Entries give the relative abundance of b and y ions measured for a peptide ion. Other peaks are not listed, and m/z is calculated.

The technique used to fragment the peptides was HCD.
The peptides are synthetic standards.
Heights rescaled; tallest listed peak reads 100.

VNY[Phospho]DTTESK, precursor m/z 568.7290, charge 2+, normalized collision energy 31
147.113 ... 30 y1
214.119 ... 37 b2
234.145 ... 50 y2
363.187 ... 11 y3
457.148 ... 15 b3
464.235 ... 27 y4
519.195 ... 39 y8(2+)
565.283 ... 28 y5
680.310 ... 30 y6
923.339 ... 89 y7
1037.382 ... 100 y8

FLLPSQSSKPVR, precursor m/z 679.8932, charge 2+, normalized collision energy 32
175.119 ... 4 y1
261.160 ... 63 b2
371.240 ... 8 y3
374.244 ... 4 b3
401.233 ... 4 y7(2+)
444.749 ... 9 y8(2+)
493.275 ... 90 y9(2+)
499.335 ... 2 y4
549.817 ... 31 y10(2+)
586.367 ... 5 y5
673.399 ... 12 y6
801.458 ... 6 y7
888.490 ... 13 y8
985.543 ... 100 y9
1098.627 ... 12 y10

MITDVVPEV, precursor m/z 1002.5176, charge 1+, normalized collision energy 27
245.132 ... 7 b2
247.129 ... 2 y2
344.182 ... 71 y3
346.180 ... 6 b3
443.250 ... 24 y4
461.206 ... 28 b4
560.275 ... 100 b5
659.343 ... 62 b6

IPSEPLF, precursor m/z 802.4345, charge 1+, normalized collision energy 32
211.144 ... 97 b2
279.170 ... 24 y2
298.176 ... 31 b3
376.223 ... 100 y3
427.219 ... 64 b4
524.271 ... 11 b5
637.356 ... 11 b6

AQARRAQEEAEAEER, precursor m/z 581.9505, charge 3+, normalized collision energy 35
175.119 ... 50 y1
200.103 ... 12 b2
292.175 ... 6 b5(2+)
304.162 ... 81 y2
327.693 ... 6 b6(2+)
456.244 ... 12 b8(2+)
504.241 ... 25 y4
520.765 ... 19 b9(2+)
556.284 ... 6 b10(2+)
620.805 ... 50 b11(2+)
633.284 ... 19 y5
656.324 ... 25 b12(2+)
659.305 ... 6 y11(2+)
704.321 ... 31 y6
720.845 ... 100 b13(2+)
785.366 ... 31 b14(2+)
833.364 ... 19 y7
962.406 ... 6 y8

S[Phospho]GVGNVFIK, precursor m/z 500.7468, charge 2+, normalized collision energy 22
147.113 ... 19 y1
225.027 ... 1 b2
260.197 ... 8 y2
324.096 ... 31 b3
381.117 ... 2 b4
388.737 ... 7 y7(2+)
407.265 ... 9 y3
495.160 ... 1 b5
506.334 ... 4 y4
594.228 ... 3 b6
620.377 ... 8 y5
677.398 ... 100 y6
776.466 ... 5 y7
833.488 ... 5 y8
854.381 ... 2 b8

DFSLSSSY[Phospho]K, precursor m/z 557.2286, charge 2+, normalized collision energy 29
147.113 ... 11 y1
263.103 ... 38 b2
350.135 ... 25 b3
390.142 ... 12 y2
477.174 ... 18 y3
564.207 ... 32 y4
651.239 ... 100 y5
764.323 ... 36 y6
851.355 ... 93 y7

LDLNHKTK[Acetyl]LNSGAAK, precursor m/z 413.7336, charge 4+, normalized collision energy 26
145.097 ... 2 y3(2+)
147.113 ... 32 y1
173.608 ... 1 y4(2+)
217.124 ... 9 y5(2+)
218.150 ... 30 y2
229.118 ... 24 b2
289.187 ... 23 y3
331.522 ... 1 b8(3+)
346.208 ... 41 y4
369.217 ... 3 b9(3+)
399.563 ... 3 y11(3+)
407.231 ... 4 b10(3+)
433.241 ... 50 y5
436.242 ... 4 b11(3+)
437.577 ... 9 y12(3+)
456.245 ... 3 b4
475.272 ... 22 y13(3+)
478.928 ... 6 b13(3+)
496.780 ... 28 b8(2+)
502.607 ... 10 b14(3+)
513.614 ... 100 y14(3+)
530.311 ... 5 y10(2+)
547.283 ... 21 y6
553.322 ... 18 b9(2+)
593.304 ... 4 b5
598.841 ... 15 y11(2+)
610.343 ... 16 b10(2+)
653.859 ... 2 b11(2+)
655.862 ... 17 y12(2+)
660.367 ... 6 y7
682.370 ... 1 b12(2+)
717.889 ... 3 b13(2+)
830.473 ... 1 y8
931.521 ... 3 y9
992.552 ... 2 b8

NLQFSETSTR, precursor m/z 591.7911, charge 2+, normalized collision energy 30
175.119 ... 10 y1
228.134 ... 22 b2
276.167 ... 2 y2
356.193 ... 27 b3
363.199 ... 8 y3
464.246 ... 18 y4
503.261 ... 2 b4
593.289 ... 13 y5
680.321 ... 53 y6
827.389 ... 100 y7
955.448 ... 71 y8